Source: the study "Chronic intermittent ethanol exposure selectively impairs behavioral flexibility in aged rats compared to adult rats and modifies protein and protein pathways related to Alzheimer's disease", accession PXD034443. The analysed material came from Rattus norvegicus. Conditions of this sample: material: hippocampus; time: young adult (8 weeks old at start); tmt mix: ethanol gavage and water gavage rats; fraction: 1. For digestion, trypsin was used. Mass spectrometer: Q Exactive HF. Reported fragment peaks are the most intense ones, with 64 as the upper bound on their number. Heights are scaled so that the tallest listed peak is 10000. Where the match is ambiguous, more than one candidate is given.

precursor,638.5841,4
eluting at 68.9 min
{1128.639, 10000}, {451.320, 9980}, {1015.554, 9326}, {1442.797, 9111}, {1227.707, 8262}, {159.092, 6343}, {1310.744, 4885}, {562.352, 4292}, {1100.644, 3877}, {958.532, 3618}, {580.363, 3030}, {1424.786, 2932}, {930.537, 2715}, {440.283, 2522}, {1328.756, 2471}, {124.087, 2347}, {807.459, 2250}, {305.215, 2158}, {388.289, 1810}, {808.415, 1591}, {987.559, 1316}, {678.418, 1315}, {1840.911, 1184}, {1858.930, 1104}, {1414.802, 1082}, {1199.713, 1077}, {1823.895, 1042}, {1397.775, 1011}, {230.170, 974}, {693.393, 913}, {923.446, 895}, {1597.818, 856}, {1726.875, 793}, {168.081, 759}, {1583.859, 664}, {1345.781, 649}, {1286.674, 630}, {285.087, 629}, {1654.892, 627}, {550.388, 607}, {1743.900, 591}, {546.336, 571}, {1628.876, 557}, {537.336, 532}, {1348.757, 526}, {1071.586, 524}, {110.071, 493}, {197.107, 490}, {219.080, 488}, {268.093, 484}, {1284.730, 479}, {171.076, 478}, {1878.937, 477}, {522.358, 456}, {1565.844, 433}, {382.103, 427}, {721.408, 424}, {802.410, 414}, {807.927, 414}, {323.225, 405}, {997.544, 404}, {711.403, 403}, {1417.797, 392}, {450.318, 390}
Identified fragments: 110.07 is imm. H, 159.09 is imm. W, 305.22 is tag ion, 440.28 is a_1, 451.32 is y_1, 537.34 is a_2, 562.35 is y_2-H2O, 580.36 is y_2, 678.42 is b_3, 693.39 is y_3-H2O, 711.40 is y_3, 807.46 is b_4, 808.42 is y_4, 923.45 is y_5, 1199.71 is a_8, 1227.71 is b_8, 1310.74 is b_9-H2O, 1328.76 is b_9, 1414.80 is a_10, 1424.79 is b_10-H2O, 1442.80 is b_10, 1628.88 is b_11, 1726.88 is b_12-NH3, 1743.90 is b_12, 1823.90 is b_13-NH3, 1840.91 is b_13
Peptide: [+304.2071]-YPIEHGIITNWDD[-18.0106]MEK[+304.2071], probability 80% / [+304.2071]-YPIEHGIITNWDDME[-18.0106]K[+304.2071], probability 5%
The site of the modification is ambiguous.
Observed mass: 2550.307 Da